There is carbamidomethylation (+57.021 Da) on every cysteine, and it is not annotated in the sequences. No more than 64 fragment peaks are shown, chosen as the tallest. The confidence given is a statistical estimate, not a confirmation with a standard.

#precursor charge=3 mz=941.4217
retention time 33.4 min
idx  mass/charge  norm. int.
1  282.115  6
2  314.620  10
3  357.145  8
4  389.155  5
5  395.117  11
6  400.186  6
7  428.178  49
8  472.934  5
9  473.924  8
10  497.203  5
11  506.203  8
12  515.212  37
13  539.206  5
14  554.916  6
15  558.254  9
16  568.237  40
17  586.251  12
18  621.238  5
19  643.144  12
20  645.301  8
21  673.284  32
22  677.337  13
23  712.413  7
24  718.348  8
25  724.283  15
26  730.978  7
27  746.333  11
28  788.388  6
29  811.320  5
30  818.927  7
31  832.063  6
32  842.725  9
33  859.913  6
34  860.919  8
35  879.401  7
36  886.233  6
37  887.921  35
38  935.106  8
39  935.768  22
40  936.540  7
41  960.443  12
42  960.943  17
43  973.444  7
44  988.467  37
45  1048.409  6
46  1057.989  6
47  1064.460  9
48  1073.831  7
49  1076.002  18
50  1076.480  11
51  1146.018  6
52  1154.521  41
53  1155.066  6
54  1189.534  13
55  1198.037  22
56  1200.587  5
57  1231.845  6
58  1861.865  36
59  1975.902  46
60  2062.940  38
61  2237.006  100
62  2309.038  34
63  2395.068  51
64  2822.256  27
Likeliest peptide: [-17.0265]-QTSGASASSSGGSGPGSEADDIKQLEEMR
Confidence: probable, 90%
Mods: cyclisation to pyroglutamate on the N-terminus; Formula: C111H180N34O50S; Explained intensity: 66%; Bonds covered: 10 of 28; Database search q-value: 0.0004; Protein match: Uncharacterized protein (CHLRE_12g521050v5, A0A2K3D424); Residues: 51-79; Precursor neutral mass: 2821.243 Da; Stretches of unproven order: Q1-G4, G14-Q24, L25-R29
Peak labels: y(22) at 2237.01 | y(24) at 2395.07 | b(5) at 428.18 | y(19) at 1975.90 | y(23)^2 at 1154.52 | b(7)-H2O at 568.24 | y(20) at 2062.94 | y(19)^2 at 988.47 | b(6) at 515.21 | y(17) at 1861.87 | y(16)^2 at 887.92 | b(8) at 673.28 | precursor at 2822.26 | y(24)^2 at 1198.04 | y(24)-NH3^2 at 1189.53 | y(5) at 677.34 | b(7) at 586.25 | a(7) at 558.25 | b(24)-H2O^2 at 1064.46 | b(4) at 357.15 | y(16)-NH3^2 at 879.40 | y(23)-NH3^2 at 1146.02 | b(13) at 1048.41 | a(5) at 400.19 | b(6)-H2O at 497.20

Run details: Sampled organism(s): Chlamydomonas reinhardtii. Conditions of this sample: material: purified mitochondria; extract: immunoprecipitation eluate. Digestion was done with trypsin. These spectra were measured on Q Exactive.